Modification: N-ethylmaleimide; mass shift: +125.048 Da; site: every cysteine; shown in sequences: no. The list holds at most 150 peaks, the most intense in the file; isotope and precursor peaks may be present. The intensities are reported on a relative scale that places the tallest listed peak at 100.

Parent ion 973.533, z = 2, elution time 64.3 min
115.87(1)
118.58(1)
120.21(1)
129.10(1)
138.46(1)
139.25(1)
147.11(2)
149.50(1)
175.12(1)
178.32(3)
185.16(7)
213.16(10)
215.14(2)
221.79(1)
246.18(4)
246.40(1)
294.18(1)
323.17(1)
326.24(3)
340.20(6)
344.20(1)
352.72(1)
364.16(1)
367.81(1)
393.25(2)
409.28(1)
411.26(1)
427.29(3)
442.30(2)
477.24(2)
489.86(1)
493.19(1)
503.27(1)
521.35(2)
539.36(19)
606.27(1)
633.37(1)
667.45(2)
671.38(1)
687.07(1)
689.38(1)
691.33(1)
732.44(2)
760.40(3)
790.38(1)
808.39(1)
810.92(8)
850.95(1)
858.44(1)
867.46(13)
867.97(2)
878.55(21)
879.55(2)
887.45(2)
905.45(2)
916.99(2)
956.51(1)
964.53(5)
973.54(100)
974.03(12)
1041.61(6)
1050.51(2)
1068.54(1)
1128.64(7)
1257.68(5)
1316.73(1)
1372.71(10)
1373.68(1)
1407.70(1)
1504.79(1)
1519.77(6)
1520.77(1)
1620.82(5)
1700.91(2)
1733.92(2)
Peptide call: LVLTFDESYPNKPPVVK
Est. probability: 0.99
PTMs: none | Share of listed intensity explained: 55% | Backbone bonds with an ion: 14 of 16 | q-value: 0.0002 | Residues the ladder does not order: P10-N11, P14-V15
Annotation: 878.55 y8; 539.36 y5; 867.46 y15++; 213.16 b2; 1372.71 y12; 810.92 y14++; 185.16 a2; 1128.64 y10; 1519.77 y13; 1041.61 y9; 340.20 PNK internal; 1620.82 y14; 1257.68 y11; 964.53 parent-H2O++; 246.18 y2; 326.24 b3; 760.40 y13++; 427.29 b4; 442.30 y4; 867.97 y15++ isotope; 1050.51 b9-H2O; 916.99 y16++; 215.14 LT internal; 1700.91 b15; 887.45 b8-H2O; 905.45 b8; 1733.92 y15; 393.25 PPVV internal; 147.11 y1; 879.55 y8 isotope; 667.45 y6; 409.28 b4-H2O; 850.95 b15++; 858.44 y15-H2O++; 493.19 TFDE internal; 1520.77 y13 isotope; 633.37 PNKPPV internal; 1407.70 b12; 294.18 PPV internal; 1504.79 b13; 129.10 y1-H2O; 671.38 b6-H2O; 689.38 b6

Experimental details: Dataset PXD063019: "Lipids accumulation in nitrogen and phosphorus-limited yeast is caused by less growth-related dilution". Species listed for the study: Yarrowia lipolytica and Rhodotorula toruloides. Experimental condition: strain: IFO0880; material: cells; method: label-free data-dependent acquisition, Orbitrap Fusion Lumos. Proteolytic enzyme: trypsin. Fragmentation by HCD.